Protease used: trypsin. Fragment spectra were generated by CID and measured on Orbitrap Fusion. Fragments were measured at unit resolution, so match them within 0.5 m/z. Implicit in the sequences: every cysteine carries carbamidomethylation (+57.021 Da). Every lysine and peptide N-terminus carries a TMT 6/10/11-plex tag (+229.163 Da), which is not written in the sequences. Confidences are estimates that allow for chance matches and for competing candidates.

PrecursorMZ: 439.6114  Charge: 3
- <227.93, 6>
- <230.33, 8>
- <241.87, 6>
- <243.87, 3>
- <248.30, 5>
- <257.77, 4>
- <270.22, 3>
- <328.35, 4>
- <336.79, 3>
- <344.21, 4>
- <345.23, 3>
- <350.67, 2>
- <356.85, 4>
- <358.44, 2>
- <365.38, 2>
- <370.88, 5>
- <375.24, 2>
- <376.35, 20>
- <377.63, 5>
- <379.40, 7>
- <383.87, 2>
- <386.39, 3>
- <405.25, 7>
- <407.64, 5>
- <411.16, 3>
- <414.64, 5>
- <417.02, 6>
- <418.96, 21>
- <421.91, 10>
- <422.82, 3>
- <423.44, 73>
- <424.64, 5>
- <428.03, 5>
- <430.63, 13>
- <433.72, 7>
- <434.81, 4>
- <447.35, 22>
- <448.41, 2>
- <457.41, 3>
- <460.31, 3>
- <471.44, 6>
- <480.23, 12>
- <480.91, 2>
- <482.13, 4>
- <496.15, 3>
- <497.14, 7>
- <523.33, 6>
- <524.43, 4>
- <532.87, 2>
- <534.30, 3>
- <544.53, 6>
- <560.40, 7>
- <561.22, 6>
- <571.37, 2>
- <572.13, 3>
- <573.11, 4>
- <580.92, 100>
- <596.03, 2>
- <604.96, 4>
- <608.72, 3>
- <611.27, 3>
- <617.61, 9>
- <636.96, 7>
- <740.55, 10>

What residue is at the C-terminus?
The residue is lysine (K).

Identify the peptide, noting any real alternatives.
RQWGLAK
Match confidence: 99%
Close rivals: none close

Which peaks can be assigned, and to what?
376.35,y1
386.39,b1
447.35,y2
448.41,y2 13C
560.40,y3
617.61,y4

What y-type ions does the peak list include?
y1, y2, y3 and y4.

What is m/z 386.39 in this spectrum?
That peak, m/z 386.39, is b1: the first residue (R), charge 1+.

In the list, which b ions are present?
b1.